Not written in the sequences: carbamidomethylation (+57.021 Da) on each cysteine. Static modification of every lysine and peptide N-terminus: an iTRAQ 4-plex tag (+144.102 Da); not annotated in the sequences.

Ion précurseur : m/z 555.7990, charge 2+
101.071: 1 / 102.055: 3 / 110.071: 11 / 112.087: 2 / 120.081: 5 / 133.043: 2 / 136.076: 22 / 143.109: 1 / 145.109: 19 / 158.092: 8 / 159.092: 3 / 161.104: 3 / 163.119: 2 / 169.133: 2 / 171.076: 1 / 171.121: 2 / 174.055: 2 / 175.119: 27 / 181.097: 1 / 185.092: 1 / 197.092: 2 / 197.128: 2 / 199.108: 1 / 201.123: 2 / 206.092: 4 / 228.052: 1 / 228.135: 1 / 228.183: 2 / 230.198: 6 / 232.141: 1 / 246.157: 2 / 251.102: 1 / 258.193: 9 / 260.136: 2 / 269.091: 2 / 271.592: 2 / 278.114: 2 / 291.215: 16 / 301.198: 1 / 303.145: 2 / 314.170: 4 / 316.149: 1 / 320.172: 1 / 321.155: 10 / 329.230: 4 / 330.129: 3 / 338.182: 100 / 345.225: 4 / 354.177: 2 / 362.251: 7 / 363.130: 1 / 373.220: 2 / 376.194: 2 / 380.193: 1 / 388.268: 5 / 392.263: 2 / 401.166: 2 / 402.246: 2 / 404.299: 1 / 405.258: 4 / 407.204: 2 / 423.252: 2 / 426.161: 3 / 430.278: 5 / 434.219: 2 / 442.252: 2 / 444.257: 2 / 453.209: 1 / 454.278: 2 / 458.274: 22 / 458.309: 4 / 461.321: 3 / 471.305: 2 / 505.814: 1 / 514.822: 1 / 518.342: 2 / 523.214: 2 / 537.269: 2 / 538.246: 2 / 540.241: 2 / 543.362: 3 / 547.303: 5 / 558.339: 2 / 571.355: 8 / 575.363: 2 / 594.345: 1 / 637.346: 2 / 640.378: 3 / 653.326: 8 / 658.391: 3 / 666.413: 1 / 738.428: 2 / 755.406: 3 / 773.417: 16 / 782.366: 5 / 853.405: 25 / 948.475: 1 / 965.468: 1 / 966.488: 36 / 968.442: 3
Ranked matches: {"LAELSDYR": "very strong, 99%"}
Modifications: only the fixed ones | Formula: C46[13C]3H79N12[15N]O16 | Share of listed intensity explained: 61% | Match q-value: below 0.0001 | Species: Mus musculus | Order taken from the database: none
Ion assignments: 102.055 [immonium E]; 112.087 [immonium R-NH3]; 136.076 [immonium Y]; 145.109 [whole tag]; 158.092 [y1-NH3]; 175.119 [y1]; 201.123 [int(LS)]; 230.198 [a1]; 258.193 [b1]; 314.170 [int(AEL)]; 316.149 [int(LSD)]; 320.172 [y2-H2O]; 321.155 [y2-NH3]; 329.230 [b2]; 338.182 [y2]; 430.278 [a3]; 453.209 [y3]; 458.274 [b3]; 523.214 [y4-NH3]; 540.241 [y4]; 543.362 [a4]; 571.355 [b4]; 640.378 [b5-H2O]; 653.326 [y5]; 658.391 [b5]; 755.406 [b6-H2O]; 773.417 [b6]; 782.366 [y6]; 853.405 [y7]

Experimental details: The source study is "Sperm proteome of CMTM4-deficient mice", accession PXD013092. The sample analysed here came from Mus musculus. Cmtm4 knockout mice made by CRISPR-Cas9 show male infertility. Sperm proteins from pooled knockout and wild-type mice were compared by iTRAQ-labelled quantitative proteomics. Sample conditions: material: sperm; itraq mix: Cmtm4 knockout and wild type. The peptides come from proteins digested with trypsin. The experiment used Q Exactive as its mass spectrometer.